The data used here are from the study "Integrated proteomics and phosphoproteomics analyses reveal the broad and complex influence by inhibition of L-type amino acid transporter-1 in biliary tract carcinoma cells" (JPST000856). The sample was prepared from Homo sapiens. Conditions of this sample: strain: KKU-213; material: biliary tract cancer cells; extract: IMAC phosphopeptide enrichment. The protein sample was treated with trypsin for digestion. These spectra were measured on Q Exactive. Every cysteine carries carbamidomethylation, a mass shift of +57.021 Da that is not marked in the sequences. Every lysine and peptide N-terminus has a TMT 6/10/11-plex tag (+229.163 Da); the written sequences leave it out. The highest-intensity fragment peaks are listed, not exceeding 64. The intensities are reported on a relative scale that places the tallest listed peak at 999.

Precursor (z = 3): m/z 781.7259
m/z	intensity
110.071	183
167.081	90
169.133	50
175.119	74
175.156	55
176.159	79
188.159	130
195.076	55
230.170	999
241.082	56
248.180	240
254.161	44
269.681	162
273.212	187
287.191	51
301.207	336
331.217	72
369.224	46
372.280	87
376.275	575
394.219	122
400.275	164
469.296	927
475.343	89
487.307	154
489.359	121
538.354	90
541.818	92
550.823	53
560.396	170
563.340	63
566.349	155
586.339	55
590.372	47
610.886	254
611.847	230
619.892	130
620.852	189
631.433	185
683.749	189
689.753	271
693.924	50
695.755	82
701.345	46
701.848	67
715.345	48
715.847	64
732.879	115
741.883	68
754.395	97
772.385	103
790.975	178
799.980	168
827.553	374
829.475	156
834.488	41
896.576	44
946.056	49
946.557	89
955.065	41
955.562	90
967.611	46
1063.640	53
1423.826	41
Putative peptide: AVS[Phospho]PPPS[Phospho]PRAS[Phospho]PVAALK
Confidence in the match: fairly confident
Monoisotopic mass: 2342.1607 Da; Precursor mass error: -2.1 ppm; Bond coverage: 7 of 16; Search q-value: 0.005; Residues the ladder does not order: S3-S11, P12-V13
Interpreted peaks:
- 230.170: intact tag
- 273.212: a1
- 301.207: b1
- 372.280: a2
- 376.275: y1
- 400.275: b2
- 469.296: b3-H3PO4
- 489.359: y2
- 560.396: y3
- 566.349: b4-H3PO4
- 610.886: y10-H3PO4++
- 631.433: y4
- 827.553: y6
- 896.576: y7-H3PO4
- 967.611: y8-H3PO4